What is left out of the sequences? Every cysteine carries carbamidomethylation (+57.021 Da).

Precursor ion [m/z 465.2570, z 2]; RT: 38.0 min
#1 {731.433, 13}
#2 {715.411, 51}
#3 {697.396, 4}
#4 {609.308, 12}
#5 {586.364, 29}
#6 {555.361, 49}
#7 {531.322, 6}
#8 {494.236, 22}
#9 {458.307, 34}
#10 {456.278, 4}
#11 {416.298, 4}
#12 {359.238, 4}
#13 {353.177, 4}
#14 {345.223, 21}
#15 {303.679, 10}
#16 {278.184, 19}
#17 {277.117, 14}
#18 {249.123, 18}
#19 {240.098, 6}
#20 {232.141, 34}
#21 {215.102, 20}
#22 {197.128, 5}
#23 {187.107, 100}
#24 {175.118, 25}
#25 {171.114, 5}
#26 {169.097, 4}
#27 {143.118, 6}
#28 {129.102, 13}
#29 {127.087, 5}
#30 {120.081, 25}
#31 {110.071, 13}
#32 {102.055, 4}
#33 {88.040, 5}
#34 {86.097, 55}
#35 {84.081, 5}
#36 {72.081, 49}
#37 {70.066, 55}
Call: VDEQIVAR, 0.98
Theoretical neutral mass: 928.4978 Da
Share of listed intensity explained: 54%
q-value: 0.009
Stretches of unproven order: V1-D2, V6-A7
Fragment matches:
mz,ion
72.08,imm. V
86.10,imm. L/I
88.04,imm. D
102.06,imm. E
143.12,int VA-CO
171.11,int VA
175.12,y1
187.11,a2
215.10,b2
345.22,y3
458.31,y4
586.36,y5
697.40,y6-H2O
715.41,y6

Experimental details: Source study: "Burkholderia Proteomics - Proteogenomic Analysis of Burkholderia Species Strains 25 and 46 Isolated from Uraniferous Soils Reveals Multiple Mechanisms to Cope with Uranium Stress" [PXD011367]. The analysed material came from Burkholderia sp. H5.7(2011). Conditions of this sample: strain: SRS-46; genome: SAMN08567954; material: cells; treatment: untreated (no uranium); dose: 0 µM uranium; time: 1 day; medium: 4 M medium with 0.04% yeast extract. The protease here was trypsin. Run on Q Exactive.